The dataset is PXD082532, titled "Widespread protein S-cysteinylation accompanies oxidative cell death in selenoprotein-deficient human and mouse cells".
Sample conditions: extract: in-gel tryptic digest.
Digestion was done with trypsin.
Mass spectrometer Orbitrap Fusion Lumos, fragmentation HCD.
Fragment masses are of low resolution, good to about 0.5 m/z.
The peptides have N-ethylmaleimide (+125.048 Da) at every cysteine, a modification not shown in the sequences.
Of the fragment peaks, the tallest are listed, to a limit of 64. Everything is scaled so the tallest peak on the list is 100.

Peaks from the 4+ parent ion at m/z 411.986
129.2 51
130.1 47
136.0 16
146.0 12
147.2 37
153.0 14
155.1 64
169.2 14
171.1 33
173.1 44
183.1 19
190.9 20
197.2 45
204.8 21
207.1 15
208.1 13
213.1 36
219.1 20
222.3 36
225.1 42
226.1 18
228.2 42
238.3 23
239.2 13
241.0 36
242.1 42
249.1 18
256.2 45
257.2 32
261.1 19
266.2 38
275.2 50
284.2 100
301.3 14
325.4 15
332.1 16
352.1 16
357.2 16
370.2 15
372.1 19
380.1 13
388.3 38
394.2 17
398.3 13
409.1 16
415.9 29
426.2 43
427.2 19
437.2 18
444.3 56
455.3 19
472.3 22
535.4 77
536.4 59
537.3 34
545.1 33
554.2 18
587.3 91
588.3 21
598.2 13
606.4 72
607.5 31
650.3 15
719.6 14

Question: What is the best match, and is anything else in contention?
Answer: IRTTETQVLVASAQK, probability 0.98

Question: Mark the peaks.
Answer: 147.2 is y1, 275.2 is y2, 587.3 is y11(2+), 301.3 is b5(2+), 415.9 is b7(2+), 650.3 is b12(2+), 455.3 is b4-NH3, 242.1 is a2, 472.3 is b4 or y9(2+)

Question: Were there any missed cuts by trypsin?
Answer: Missed sites: 1, after R2.

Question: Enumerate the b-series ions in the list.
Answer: b5, b7 and b12.

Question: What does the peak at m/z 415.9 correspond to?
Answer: The ion b7(2+) accounts for m/z 415.9: the first 7 residues (IRTTETQ), charge 2+.